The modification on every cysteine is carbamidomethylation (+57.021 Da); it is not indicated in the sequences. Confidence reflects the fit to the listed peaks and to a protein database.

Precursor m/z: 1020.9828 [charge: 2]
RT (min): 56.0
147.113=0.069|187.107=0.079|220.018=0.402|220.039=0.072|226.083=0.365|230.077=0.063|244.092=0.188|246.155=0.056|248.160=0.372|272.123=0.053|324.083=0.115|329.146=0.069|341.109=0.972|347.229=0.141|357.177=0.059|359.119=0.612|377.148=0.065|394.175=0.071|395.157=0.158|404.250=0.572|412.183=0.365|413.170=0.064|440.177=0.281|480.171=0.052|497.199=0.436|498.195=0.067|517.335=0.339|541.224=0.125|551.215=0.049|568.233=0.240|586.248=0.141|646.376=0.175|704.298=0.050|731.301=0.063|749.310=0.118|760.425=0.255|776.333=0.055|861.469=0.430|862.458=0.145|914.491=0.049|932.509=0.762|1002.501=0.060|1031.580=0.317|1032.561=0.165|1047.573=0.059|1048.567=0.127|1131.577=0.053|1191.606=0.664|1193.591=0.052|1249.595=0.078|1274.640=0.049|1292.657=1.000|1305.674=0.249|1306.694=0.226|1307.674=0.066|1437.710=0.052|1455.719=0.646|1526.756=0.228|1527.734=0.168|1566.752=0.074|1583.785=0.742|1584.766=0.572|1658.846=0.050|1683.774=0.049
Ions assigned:
147.113,y1+ +K
248.160,y2+ +T
347.229,y3+ +V
404.250,y4+ +G
517.335,y5+ +I
646.376,y6+ +E
760.425,y7+ +N
861.469,y8+ +T
932.509,y9+ +A
1031.580,y10+ +V
1191.606,y11+ +C
1292.657,y12+ +T
1455.719,y13+ +Y
1526.756,y14+ +A
1583.785,y15+ +G
244.092,b2+ +EN
359.119,b3+ +D
586.248,b6+ +VGA
749.310,b7+ +Y
914.491,y9-H2O+
1274.640,y12-H2O+
1437.710,y13-H2O+
1566.752,y15-NH3+
226.083,b2-H2O+
341.109,b3-H2O+
440.177,b4-H2O+
497.199,b5-H2O+
568.233,b6-H2O+
731.301,b7-H2O+
230.077,internal ND
272.123,internal DVG
329.146,internal NDV
357.177,internal NEI
Assignment: ENDVGAYTCVATNEIGVTK (secure, 99%)
Intensity explained: 73%
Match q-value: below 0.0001
Protein's organism: Drosophila melanogaster
Measured neutral mass: 2039.951 Da
Residues the ladder does not order: E1-N2

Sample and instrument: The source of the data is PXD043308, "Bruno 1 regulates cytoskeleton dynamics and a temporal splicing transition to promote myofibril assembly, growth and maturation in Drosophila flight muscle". Material from Drosophila melanogaster was analysed. Sample details: material: flight muscle. The proteins underwent trypsin digestion. Spectra were recorded on Q Exactive HF using HCD fragmentation.